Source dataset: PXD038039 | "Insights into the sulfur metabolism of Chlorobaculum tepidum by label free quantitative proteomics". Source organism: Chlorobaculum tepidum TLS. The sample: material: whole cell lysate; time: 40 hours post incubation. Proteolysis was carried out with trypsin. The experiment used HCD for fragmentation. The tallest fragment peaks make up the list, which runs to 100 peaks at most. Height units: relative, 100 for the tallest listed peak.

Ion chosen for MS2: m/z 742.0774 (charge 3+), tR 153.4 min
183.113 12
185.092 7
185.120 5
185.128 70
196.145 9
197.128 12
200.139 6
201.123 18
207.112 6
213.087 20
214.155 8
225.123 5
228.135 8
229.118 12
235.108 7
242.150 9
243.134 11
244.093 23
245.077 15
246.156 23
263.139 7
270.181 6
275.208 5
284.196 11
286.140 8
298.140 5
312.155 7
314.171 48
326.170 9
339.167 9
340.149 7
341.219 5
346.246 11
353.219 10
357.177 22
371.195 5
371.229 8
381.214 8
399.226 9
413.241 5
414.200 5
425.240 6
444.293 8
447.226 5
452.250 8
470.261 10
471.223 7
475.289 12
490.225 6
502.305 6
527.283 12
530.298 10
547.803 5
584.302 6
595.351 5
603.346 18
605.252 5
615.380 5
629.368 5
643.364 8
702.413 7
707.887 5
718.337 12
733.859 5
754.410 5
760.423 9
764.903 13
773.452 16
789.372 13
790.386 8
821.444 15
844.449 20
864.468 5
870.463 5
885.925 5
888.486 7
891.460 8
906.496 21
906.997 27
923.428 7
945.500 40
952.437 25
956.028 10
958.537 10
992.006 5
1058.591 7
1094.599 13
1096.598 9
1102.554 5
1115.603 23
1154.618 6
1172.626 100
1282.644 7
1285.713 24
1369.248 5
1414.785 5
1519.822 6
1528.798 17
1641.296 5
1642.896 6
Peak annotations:
275.208 → y2 +KK
346.246 → y3 +A
475.289 → y4 +E
603.346 → y5 +Q
702.413 → y6 +V
773.452 → y7 +A
888.486 → y8 +D
945.500 → y9 +G
1058.591 → y10 +L
1115.603 → y11 +G
1172.626 → y12 +G
1285.713 → y13 +I
643.364 → y13++
1528.798 → y15 +DQ
764.903 → y15++
821.444 → y16++ +I
906.496 → y18++ +GL
956.028 → y19++ +V
185.128 → b2 +AL
314.171 → b3 +E
413.241 → b4 +V
470.261 → b5 +G
870.463 → y8-H2O
1154.618 → y12-H2O
452.250 → b5-H2O
200.139 → internal AK
201.123 → internal EV-CO
225.123 → internal LE-H2O
228.135 → internal VQ
229.118 → internal EV
243.134 → internal LE
244.093 → internal DQ
270.181 → internal VGL
284.196 → internal GLI
286.140 → internal EVG
341.219 → internal IGGL
399.226 → internal LEVG
414.200 → internal DQIG
906.997 → y18++ 13C
ID: ALEVGLIDQIGGLGDAVQEAKK [99%]
Modified residues: none
Formula: C97H166N26O33
Calculated mass: 2223.2111 Da
Mass error: -0.3 ppm
Share of listed intensity explained: 56%
Bond coverage: 18 of 21
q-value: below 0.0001
Protein's organism: Chlorobaculum tepidum
Probably co-isolated: QLDEFAPDIVHISTPDIVGR (3+, m/z 741.38): b2 242.150, b3 357.177, y4 444.293, y8 844.449, y10 1094.599